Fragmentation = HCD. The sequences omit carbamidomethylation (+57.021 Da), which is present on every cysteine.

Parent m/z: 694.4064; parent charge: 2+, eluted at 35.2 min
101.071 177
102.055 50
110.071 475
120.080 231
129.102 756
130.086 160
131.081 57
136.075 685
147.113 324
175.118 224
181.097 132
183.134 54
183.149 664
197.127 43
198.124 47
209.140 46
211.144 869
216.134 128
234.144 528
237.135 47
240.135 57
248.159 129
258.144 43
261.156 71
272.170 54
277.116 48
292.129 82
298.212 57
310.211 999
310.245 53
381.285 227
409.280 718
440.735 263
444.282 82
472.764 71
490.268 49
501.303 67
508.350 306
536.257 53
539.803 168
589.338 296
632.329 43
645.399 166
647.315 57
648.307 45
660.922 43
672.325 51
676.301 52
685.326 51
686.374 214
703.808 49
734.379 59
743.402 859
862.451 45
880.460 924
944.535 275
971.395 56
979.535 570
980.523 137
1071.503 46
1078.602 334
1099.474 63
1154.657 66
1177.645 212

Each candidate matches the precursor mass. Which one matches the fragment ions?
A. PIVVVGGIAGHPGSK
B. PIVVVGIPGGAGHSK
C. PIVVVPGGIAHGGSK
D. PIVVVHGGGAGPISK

D: PIVVVHGGGAGPISK. b and y ions matched to peaks: 14 for A, 14 for B, 14 for C and 21 for D.

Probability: 0.99
Marked peaks:
y_1	147.113
y_2	234.144
y_4	444.282
y_5	501.303
y_8	686.374
y_9	743.402
y_10	880.460
y_10++	440.735
y_11	979.535
y_11++	490.268
y_12	1078.602
y_12++	539.803
y_13++	589.338
b_2	211.144
b_3	310.211
b_4	409.280
b_5	508.350
b_6	645.399
b_11	944.535
b_11++	472.764
b_13	1154.657
y_1-H2O	129.102
y_1-NH3	130.086
y_2-H2O	216.134
y_10-H2O	862.451
a_2	183.149
a_4	381.285
int(VH-CO)	209.140
int(VH)	237.135
int(VVV)	298.212
immonium H	110.071